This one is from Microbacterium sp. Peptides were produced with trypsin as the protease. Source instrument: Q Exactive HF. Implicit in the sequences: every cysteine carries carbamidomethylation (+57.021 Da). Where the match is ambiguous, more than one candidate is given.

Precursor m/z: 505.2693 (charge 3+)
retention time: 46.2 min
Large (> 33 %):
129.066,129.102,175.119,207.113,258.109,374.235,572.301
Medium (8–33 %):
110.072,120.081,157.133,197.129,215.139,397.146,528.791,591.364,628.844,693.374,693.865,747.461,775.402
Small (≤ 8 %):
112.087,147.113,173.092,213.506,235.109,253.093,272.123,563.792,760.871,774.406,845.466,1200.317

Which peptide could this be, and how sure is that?
GAELSGHDGVLFRR
Confidence in the match: very strong
Alternatives: none close

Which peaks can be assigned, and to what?
b2 129.07, b3 258.11, y1 175.12, y10^2+ 572.30, y6^2+ 374.24, y11^2+ 628.84, imm(H) 110.07, y6 747.46, int SGHD 397.15, imm(F) 120.08, y9^2+ 528.79, y4 591.36, y12^2+ 693.37, y10-17^2+ 563.79, y7-17 845.47, imm(R-17) 112.09, int DGV 272.12, int HD 253.09

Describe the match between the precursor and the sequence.
The calculated m/z equals 505.2672; accordingly, the error equals +4.2 ppm.

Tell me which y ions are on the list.
y1, y4, y6, y9, y10, y11 and y12.

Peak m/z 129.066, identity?
m/z 129.066 is due to b2, that is, the first 2 residues (GA), charge 1+.

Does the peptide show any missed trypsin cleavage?
n = 1; after R13.